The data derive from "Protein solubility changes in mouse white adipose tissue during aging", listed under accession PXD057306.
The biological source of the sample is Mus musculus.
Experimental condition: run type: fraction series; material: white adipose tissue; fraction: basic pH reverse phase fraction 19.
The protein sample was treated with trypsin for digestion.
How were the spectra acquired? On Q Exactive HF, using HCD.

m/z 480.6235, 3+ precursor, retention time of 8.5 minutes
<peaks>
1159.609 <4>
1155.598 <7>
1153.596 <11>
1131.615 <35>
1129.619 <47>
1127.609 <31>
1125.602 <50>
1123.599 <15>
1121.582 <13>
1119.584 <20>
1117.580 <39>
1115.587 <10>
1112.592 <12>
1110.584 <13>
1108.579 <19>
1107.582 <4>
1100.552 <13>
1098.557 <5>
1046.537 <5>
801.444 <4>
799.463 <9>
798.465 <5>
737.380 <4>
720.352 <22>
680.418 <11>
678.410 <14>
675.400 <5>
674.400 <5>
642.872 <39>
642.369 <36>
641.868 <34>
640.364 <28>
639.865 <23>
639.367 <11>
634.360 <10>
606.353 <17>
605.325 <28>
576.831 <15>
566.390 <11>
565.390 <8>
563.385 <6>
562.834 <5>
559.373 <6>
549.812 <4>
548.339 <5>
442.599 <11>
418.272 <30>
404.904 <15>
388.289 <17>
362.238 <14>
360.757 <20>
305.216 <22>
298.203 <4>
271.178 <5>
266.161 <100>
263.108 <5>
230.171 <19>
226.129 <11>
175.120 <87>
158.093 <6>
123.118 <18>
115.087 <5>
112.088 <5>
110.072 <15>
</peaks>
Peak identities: immonium R-NH3 at 112.09 | y1-NH3 at 158.09 | y1 at 175.12 | y2-NH3 at 271.18 | tag ion at 305.22 | y3(2+) at 360.76 | b1 at 362.24 | y4(2+) at 418.27 | b5(2+) at 576.83 | b3 at 605.33 | b4 at 720.35
Matches:
1. [TMTpro]-GQDDK[TMTpro]IR: 95%
PTMs: a TMTpro tag on the N-terminus and a TMTpro tag on K5
Mass error: +6.8 ppm
Bonds covered: 5 of 6
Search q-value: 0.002
Organism: Mus musculus
Measured neutral mass: 1438.849 Da
Order not shown by the fragments: Q2-D3